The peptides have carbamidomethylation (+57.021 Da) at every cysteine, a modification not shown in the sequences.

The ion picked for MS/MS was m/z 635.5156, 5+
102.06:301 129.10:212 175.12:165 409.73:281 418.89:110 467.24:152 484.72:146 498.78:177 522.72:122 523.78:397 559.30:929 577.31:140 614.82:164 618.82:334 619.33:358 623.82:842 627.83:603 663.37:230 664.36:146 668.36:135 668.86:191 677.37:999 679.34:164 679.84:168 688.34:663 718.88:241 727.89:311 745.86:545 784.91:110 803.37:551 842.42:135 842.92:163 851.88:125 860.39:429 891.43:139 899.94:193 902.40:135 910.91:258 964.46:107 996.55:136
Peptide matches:
1. KKASNGNARPETVTNDDEEALDEETKRR (prob. 0.99)
Modifications: none | Mass error: +2.2 ppm | Matched intensity: 92% | Backbone bonds with an ion: 14 of 27 | From protein: RNA-binding protein 25 (RBM25, P49756) | Residues: 176-203 | Species: Homo sapiens | Neutral mass: 3172.542 Da | Order not fixed by the main ion series: A3-E11, E23-R27
Fragment annotation:
y1 175.12
y6++ 409.73
y7++ 467.24
y8++ 523.78
y9++ 559.30
y10++ 623.82
y11++ 688.34
y12++ 745.86
y13++ 803.37
y14++ 860.39
y15++ 910.91
b2++ 129.10
b11++ 577.31
b12++ 627.83
b12+++ 418.89
b13++ 677.37
b14++ 727.89
b15++ 784.91
b16++ 842.42
b17++ 899.94
b18++ 964.46
y10-H2O++ 614.82
y11-H2O++ 679.34
y14-NH3++ 851.88
y15-NH3++ 902.40
b12-H2O++ 618.82
b13-H2O++ 668.36
b13-NH3++ 668.86
b14-H2O++ 718.88
b17-NH3++ 891.43
imm E 102.06
b12-H2O++ isotope 619.33
y11-H2O++ isotope 679.84
b16++ isotope 842.92

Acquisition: The analysed material came from Homo sapiens. Sample details: extract: whole proteome; method: triplex SILAC (light/medium/heavy), basic reversed-phase fractionation, Q Exactive; silac mix: light lenalidomide 1 uM, medium lenalidomide 10 uM, heavy DMSO; fraction: 05. Peptides were generated by digestion with trypsin. The fragments were produced by HCD.